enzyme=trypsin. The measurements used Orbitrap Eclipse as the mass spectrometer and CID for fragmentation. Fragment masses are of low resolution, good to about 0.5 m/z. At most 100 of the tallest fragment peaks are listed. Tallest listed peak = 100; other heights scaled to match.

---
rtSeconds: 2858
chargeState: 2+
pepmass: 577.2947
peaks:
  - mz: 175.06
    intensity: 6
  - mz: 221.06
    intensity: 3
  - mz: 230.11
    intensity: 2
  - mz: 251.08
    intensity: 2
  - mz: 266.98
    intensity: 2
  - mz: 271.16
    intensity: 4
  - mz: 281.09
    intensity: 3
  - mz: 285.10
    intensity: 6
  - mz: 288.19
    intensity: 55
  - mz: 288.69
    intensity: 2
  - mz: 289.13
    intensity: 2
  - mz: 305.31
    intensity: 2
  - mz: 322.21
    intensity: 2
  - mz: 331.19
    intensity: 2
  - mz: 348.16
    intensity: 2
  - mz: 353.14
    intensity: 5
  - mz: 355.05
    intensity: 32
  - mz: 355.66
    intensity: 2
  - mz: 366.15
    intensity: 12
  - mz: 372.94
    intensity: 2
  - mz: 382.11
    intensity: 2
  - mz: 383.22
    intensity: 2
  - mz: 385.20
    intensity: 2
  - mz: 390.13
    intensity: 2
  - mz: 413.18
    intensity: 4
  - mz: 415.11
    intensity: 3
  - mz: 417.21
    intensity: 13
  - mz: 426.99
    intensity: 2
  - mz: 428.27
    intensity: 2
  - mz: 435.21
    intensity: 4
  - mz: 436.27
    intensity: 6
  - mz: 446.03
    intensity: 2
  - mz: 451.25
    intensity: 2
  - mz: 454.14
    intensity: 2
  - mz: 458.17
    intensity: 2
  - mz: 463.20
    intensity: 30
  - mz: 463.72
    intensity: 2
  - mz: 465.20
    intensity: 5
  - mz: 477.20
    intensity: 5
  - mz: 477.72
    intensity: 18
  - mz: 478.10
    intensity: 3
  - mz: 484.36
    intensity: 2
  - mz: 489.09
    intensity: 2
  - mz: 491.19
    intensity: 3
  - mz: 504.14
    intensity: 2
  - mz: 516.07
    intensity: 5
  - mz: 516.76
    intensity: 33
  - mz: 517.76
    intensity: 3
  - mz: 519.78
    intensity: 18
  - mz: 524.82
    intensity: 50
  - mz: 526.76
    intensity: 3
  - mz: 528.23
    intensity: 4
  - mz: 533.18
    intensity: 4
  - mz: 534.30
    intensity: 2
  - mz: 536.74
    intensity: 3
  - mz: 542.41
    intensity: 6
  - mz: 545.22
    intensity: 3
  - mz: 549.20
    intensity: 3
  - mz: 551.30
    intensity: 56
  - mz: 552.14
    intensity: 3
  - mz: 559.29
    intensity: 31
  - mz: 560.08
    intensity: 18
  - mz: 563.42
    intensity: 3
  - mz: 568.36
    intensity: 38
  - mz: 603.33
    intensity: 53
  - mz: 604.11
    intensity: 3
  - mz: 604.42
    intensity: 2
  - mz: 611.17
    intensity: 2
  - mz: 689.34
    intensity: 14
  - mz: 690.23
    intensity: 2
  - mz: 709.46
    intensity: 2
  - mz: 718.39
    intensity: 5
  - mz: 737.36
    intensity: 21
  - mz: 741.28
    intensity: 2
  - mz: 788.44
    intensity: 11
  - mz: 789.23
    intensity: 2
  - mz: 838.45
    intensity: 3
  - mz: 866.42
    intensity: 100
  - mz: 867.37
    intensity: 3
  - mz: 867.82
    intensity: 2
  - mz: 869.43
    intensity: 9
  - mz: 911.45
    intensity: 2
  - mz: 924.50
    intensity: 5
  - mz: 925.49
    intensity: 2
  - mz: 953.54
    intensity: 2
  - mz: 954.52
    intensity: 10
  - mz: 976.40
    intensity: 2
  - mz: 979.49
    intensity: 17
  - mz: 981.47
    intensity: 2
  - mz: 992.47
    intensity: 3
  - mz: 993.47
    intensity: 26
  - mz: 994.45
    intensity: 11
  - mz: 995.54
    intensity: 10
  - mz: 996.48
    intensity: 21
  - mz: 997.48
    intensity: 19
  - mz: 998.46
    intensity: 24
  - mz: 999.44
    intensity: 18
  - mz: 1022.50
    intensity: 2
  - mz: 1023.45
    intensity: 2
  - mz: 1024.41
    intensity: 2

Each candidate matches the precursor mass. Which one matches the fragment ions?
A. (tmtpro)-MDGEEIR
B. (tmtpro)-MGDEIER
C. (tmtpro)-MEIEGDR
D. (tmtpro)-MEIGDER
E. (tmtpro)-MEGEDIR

Candidate A.

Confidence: almost certain, 98%
Identified fragments: 175.06 y1 | 271.16 y2-NH3 | 288.19 y2 | 417.21 y3 | 436.27 b1 | 528.23 y4-H2O | 551.30 b2 | 552.14 b2 13C | 568.36 parent-H2O 2+ | 603.33 y5 | 718.39 y6 | 737.36 b4 | 838.45 a5 | 866.42 b5 | 867.37 b5 13C | 979.49 b6